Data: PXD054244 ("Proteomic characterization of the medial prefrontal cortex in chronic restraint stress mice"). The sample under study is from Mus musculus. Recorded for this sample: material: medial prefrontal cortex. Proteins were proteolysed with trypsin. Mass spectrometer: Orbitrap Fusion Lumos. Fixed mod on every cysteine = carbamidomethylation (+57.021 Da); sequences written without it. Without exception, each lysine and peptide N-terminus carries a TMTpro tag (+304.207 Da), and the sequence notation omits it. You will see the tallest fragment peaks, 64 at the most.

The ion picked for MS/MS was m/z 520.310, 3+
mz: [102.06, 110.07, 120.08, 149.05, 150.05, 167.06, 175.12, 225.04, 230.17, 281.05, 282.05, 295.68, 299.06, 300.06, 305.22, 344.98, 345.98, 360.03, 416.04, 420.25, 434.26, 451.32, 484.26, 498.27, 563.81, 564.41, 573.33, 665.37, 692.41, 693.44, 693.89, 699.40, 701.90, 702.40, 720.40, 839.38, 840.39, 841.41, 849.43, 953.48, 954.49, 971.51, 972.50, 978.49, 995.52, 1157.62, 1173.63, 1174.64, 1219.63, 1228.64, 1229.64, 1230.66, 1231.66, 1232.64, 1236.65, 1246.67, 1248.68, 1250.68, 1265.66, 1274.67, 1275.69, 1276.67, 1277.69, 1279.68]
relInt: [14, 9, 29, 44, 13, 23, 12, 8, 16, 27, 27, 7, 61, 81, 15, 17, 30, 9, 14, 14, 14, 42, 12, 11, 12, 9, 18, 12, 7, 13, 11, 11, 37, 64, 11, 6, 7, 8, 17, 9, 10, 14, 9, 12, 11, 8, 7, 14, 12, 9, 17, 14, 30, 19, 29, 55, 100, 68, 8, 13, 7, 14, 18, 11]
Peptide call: ERFEEIK (very likely)
Mods: only the fixed ones | Elemental formula: C58[13C]14H117N13[15N]4O20 | Calculated monoisotopic mass: 1557.9012 Da | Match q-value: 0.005 | Order not shown by the fragments: F3-E4
Ion assignments: 102.06 imm. E, 120.08 imm. F, 295.68 b2++, 305.22 cleaved tag, 434.26 b1, 451.32 y1, 498.27 b5++, 564.41 y2, 573.33 b2-NH3, 693.44 y3, 720.40 b3-NH3, 849.43 b4-NH3, 978.49 b5-NH3, 995.52 b5